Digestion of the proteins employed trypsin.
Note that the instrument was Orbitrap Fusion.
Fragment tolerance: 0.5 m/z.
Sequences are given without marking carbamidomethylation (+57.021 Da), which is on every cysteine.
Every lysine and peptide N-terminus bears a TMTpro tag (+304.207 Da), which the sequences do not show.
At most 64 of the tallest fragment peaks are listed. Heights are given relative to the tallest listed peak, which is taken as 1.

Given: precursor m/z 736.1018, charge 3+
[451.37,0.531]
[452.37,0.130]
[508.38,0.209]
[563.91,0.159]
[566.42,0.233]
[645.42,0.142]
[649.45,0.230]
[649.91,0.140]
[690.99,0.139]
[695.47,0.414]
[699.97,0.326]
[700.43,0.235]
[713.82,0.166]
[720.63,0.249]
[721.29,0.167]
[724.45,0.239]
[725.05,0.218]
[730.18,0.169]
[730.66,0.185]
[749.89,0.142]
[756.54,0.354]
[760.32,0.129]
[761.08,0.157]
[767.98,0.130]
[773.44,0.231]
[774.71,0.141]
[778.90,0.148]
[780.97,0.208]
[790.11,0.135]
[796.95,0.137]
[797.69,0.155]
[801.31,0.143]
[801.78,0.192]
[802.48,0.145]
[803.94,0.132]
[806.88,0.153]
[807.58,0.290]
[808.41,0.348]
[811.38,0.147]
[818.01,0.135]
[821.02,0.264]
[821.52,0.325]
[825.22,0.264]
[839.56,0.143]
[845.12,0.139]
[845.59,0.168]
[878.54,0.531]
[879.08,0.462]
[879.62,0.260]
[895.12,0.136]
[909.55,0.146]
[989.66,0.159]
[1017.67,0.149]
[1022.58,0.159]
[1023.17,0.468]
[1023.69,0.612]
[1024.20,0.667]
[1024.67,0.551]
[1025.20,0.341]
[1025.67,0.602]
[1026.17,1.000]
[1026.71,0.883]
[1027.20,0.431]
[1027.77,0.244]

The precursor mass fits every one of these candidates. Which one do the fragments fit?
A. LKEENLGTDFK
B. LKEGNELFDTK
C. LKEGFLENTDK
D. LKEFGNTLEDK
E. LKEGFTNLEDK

LKEFGNTLEDK, labeled D.

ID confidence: firm
Peak identities: y1 451.37, y1 13C 452.37, b4++ 563.91, y2 566.42, b6++ 649.45, y3 695.47, b7++ 699.97, b8++ 756.54, y4 808.41, b9++ 821.02, b10++ 878.54, y10++ 895.12, y5 909.55, y6 1023.69